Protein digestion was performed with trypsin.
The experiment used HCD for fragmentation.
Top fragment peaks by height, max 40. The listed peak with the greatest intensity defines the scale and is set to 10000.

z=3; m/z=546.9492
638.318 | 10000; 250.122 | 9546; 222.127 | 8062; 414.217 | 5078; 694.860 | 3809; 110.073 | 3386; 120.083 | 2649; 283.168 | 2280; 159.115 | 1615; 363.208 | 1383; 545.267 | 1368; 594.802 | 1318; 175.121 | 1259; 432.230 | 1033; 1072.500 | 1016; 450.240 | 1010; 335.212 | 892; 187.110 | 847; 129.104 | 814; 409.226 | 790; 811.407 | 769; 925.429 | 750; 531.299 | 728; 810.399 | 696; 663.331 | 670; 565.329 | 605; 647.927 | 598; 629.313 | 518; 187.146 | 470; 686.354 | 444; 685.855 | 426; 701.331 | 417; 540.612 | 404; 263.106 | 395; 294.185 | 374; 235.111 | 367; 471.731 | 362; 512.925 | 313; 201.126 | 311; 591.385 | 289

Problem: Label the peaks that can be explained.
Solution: imm H = 110.073; imm F = 120.083; int. SV-CO = 159.115; y1 = 175.121; int. SV = 187.110; int. LS = 201.126; int. FS = 235.111; int. FD = 263.106; y4²⁺ = 283.168; y3 = 409.226; y6²⁺ = 414.217; y7²⁺ = 471.731; y8²⁺ = 545.267; y4 = 565.329; y9²⁺ = 594.802; y10-H2O²⁺ = 629.313; y10²⁺ = 638.318; y5-NH3 = 663.331; y11-H2O²⁺ = 685.855; y11-NH3²⁺ = 686.354; y11²⁺ = 694.860; y6-NH3 = 810.399; y7-NH3 = 925.429; y8-NH3 = 1072.500

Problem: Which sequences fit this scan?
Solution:
* LHLSVFDFDRFSR - 0.99

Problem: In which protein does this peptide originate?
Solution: Synaptotagmin-6 (SYT6, Q5T7P8), residues 312 to 324.